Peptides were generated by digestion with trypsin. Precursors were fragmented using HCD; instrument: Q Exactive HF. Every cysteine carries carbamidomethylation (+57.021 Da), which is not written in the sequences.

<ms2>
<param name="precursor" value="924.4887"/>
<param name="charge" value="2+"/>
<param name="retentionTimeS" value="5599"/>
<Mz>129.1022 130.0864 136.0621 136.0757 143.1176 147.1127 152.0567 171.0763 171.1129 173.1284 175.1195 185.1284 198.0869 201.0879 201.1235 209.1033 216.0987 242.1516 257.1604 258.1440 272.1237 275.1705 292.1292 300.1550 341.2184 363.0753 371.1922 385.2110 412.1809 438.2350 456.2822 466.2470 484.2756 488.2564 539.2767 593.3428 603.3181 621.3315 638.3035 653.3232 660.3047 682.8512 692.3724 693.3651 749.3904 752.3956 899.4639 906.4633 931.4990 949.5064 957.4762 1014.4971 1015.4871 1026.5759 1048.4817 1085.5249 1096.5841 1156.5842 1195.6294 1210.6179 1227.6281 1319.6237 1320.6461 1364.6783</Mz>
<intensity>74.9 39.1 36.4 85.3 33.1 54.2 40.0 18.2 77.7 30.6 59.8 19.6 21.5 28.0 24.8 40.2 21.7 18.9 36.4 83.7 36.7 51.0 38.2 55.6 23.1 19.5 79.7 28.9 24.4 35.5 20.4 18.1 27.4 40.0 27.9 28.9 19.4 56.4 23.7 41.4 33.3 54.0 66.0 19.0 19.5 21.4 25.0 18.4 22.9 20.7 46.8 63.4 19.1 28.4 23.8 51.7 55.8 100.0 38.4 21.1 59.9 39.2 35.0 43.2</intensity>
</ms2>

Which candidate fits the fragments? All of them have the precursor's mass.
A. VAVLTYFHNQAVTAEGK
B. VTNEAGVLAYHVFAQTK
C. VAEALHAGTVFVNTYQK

(C)

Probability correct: 99%
What each peak is: 129.1022 is y1-H2O, 130.0864 is y1-NH3, 136.0757 is Imm-Y, 143.1176 is a2, 147.1127 is y1, 171.1129 is b2, 173.1284 is TV-CO internal, 185.1284 is AL internal, 198.0869 is NT-H2O internal, 201.0879 is AE internal, 201.1235 is TV internal, 209.1033 is HA internal, 216.0987 is NT internal, 257.1604 is y2-H2O, 258.1440 is y2-NH3, 272.1237 is AEA internal, 275.1705 is y2, 292.1292 is YQ internal, 300.1550 is b3, 371.1922 is b4, 438.2350 is y3, 456.2822 is a5, 466.2470 is b10-H2O++, 484.2756 is b5, 539.2767 is y4, 593.3428 is a6, 603.3181 is b6-H2O, 621.3315 is b6, 653.3232 is y5, 682.8512 is y12++, 692.3724 is b7, 749.3904 is b8, 752.3956 is y6, 899.4639 is y7, 931.4990 is b10-H2O, 949.5064 is b10, 1096.5841 is b11, 1156.5842 is y10, 1195.6294 is b12, 1210.6179 is y11-NH3, 1227.6281 is y11, 1364.6783 is y12